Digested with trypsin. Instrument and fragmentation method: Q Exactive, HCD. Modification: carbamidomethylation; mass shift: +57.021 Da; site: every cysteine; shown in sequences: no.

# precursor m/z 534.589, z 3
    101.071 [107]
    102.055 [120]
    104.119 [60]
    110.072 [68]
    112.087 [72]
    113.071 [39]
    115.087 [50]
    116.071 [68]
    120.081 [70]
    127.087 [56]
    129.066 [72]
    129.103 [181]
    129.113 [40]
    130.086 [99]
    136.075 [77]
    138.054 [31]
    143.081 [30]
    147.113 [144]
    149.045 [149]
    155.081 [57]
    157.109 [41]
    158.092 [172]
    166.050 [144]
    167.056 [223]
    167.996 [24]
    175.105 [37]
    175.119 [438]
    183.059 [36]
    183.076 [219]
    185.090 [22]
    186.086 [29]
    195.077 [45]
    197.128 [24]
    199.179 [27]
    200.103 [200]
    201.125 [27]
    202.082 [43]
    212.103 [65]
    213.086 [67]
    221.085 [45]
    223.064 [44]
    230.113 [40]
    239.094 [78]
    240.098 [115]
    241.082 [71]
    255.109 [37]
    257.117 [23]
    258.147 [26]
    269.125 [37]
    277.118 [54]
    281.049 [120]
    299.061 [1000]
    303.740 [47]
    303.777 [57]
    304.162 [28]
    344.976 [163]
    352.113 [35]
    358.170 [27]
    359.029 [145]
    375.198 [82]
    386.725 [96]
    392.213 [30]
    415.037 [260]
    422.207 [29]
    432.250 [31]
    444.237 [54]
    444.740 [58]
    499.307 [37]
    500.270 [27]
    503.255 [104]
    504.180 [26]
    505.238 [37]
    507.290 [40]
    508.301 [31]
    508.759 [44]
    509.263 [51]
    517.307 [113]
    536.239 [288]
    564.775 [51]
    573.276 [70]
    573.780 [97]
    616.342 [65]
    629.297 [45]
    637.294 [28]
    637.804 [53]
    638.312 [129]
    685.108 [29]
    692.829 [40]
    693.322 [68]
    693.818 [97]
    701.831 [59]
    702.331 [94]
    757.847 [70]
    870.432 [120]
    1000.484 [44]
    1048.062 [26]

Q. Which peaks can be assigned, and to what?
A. 175.119: y1, 304.162: y2, 375.198: y3, 503.255: y4, 616.342: y5, 386.725: y6 2+, 444.237: y7 2+, 508.759: y8 2+, 573.276: y9 2+, 637.804: y10 2+, 701.831: y11 2+, 200.103: b2, 157.109: y1-H2O, 158.092: y1-NH3, 358.170: y3-NH3, 870.432: y7-NH3, 564.775: y9-NH3 2+, 629.297: y10-NH3 2+, 692.829: y11-H2O 2+, 693.322: y11-NH3 2+, 183.076: b2-NH3, 101.071: Imm-Q, 102.055: Imm-E, 112.087: Imm-R-NH3, 129.113: Imm-R, 444.740: y7 2+ 13C, 509.263: y8 2+ 13C, 573.780: y9 2+ 13C, 693.818: y11-NH3 2+ 13C, 702.331: y11 2+ 13C

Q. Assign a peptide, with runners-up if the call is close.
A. AQQEEEDRIQAER
Certainty: 99%

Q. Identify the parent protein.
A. Glutactin (Glt, P33438), residues 1008 to 1020.